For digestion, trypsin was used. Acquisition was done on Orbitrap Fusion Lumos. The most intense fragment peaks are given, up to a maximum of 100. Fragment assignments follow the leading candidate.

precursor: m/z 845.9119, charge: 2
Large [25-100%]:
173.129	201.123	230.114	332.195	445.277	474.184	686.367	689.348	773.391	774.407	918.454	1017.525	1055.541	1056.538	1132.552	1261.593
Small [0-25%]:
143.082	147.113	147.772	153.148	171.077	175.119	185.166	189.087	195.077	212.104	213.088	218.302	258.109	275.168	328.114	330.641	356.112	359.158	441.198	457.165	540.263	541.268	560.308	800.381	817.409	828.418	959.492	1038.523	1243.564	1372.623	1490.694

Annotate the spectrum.
y1+ +K: 147.113
y3+ +GA: 275.168
y4+ +G: 332.195
y5+ +L: 445.277
y6+ +D: 560.308
y7+ +E: 689.348
y8+ +Q: 817.409
y9+ +T: 918.454
y10+ +V: 1017.525
y11+ +D: 1132.552
y12+ +E: 1261.593
y14+ +TQ: 1490.694
b2+ +TV: 201.123
y8-NH3+: 800.381
y13-NH3+: 1372.623
b5-H2O+: 541.268
a2+: 173.129
internal TQ-H2O: 212.104
internal TQ: 230.114
internal QE: 258.109
internal TQE: 359.158
internal TQED: 474.184

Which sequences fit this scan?
TVTQEDVTQEDLGGAK, probability 99%

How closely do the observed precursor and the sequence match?
Calc. m/z 845.9101, error +2.1 ppm.